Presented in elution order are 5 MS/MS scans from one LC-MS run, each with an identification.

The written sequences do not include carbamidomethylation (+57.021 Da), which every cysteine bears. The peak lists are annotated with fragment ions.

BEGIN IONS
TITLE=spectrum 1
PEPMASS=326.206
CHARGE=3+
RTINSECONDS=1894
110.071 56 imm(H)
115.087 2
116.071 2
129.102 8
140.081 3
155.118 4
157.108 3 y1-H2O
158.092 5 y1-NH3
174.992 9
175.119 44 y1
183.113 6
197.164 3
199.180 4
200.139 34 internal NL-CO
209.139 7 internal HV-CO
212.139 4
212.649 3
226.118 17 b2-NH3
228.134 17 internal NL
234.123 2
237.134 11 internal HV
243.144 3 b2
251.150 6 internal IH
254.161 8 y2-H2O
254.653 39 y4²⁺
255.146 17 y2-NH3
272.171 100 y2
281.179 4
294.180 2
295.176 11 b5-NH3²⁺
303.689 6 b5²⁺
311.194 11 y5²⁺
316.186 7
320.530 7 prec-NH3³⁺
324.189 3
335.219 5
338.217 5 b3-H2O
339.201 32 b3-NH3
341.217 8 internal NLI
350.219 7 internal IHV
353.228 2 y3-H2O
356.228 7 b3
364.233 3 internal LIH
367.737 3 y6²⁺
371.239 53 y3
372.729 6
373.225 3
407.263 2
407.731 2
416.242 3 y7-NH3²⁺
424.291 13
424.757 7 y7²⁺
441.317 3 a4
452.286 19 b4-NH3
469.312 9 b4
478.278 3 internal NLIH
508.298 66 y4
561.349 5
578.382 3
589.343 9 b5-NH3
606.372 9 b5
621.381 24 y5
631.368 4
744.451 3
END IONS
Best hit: KNLIHVPR (99%)
Modifications: none | Precursor neutral mass: 975.596 Da | Stretches of unproven order: none

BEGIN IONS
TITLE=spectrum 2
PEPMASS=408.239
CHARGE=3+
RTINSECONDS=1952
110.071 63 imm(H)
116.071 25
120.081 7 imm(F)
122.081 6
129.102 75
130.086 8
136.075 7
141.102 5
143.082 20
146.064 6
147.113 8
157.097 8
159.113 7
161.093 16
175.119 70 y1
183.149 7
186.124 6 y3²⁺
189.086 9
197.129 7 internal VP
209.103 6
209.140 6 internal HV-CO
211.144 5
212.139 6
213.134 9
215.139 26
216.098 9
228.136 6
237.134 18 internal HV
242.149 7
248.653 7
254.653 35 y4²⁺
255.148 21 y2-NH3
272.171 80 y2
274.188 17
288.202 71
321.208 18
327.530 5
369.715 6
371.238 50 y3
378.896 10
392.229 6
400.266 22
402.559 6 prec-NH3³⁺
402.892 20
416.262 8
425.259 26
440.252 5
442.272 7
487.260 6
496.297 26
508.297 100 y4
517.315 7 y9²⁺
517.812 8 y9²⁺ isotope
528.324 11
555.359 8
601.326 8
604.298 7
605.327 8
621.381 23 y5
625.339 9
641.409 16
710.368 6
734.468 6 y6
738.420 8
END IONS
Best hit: [+42.0106]-FGKNLIHVPR (99%)
Modifications: acetylation on the N-terminus | Precursor neutral mass: 1221.695 Da | Stretches of unproven order: G2-N4

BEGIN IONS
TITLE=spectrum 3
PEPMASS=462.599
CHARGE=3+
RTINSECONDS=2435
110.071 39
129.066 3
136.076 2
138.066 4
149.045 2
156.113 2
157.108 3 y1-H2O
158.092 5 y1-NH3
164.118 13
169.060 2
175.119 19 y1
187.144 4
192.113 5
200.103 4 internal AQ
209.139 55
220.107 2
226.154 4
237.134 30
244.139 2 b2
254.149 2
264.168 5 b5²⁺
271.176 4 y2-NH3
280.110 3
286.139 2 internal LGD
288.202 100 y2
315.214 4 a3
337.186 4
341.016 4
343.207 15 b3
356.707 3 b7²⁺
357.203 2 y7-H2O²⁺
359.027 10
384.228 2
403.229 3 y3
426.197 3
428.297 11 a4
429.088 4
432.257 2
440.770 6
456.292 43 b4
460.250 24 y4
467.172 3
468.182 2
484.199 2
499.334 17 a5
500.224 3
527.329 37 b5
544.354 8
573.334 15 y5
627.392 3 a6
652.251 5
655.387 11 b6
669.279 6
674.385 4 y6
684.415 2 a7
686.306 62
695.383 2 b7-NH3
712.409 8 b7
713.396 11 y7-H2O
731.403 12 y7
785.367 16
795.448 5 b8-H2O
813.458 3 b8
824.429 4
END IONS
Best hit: RSVLAQGTLGDLR (99%)
Modifications: none | Precursor neutral mass: 1384.775 Da | Stretches of unproven order: R1-S2

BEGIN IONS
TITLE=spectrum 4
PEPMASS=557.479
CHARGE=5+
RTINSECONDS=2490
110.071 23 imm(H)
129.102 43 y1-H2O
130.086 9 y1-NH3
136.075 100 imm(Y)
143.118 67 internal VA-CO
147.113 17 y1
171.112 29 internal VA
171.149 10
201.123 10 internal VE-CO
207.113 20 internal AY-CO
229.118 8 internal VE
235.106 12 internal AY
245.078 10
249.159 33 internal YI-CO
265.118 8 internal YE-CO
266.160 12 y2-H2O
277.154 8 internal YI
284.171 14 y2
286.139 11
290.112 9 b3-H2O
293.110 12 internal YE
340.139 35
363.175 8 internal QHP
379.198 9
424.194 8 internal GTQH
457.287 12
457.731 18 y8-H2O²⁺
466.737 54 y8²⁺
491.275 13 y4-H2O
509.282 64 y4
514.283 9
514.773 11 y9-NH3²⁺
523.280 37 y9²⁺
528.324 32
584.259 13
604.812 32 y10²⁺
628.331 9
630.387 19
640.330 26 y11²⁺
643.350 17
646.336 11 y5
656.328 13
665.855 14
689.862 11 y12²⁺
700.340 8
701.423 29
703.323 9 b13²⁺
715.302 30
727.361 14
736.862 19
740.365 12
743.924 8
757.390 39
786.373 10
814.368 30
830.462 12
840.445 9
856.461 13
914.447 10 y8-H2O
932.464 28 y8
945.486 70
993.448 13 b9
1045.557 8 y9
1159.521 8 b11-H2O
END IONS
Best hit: GSYEELAKDPSVEVAYIGTQHPQHK (90%)
Modifications: none | Precursor neutral mass: 2782.359 Da | Stretches of unproven order: G1-D9, P10-E13, G18-Q20, P22-Q23

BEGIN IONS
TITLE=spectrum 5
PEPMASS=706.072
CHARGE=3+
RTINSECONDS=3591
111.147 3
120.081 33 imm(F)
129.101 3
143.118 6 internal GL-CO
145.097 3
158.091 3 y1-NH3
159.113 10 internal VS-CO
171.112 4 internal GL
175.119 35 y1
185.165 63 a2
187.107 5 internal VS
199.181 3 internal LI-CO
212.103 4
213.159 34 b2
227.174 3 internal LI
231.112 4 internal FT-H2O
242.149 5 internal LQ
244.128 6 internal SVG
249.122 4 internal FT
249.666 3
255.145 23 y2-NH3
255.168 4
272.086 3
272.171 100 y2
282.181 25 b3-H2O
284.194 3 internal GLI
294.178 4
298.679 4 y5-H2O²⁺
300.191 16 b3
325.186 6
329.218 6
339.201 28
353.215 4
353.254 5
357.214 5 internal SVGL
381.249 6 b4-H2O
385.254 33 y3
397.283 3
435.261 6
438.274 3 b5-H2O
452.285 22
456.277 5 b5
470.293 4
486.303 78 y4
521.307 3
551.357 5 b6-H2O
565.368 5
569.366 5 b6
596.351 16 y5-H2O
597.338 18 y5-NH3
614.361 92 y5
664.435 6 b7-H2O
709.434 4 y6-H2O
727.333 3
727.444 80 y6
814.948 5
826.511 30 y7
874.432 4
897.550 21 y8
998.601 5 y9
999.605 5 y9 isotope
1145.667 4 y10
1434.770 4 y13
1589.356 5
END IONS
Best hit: IVSVGLISSDFTAVLQTLPR (99%)
Modifications: none | Precursor neutral mass: 2115.194 Da | Stretches of unproven order: I1-V2, V4-G5, S8-D10

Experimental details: Species: Homo sapiens. MS2 fragmentation method: HCD.